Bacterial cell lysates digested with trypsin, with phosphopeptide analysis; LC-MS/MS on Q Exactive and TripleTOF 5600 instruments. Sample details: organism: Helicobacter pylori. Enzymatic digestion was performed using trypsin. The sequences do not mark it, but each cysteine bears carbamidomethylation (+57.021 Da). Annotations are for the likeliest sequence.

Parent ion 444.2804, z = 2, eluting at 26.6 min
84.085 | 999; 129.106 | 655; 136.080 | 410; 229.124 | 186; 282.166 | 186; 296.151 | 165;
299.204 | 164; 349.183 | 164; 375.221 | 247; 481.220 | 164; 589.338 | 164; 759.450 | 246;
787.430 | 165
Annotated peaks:
299.204	b3
375.221	y3
589.338	y5
759.450	y7
Proposed peptide: KGLLTVEK
How sure: 90%
Modifications: none
Chemical formula: C40H74N10O12
Theoretical neutral mass: 886.5488 Da
Share of listed intensity explained: 21%
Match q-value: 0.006
Protein match: Aconitate hydratase B (acnB, P56418)
Species: Helicobacter pylori
Observed mass: 886.546 Da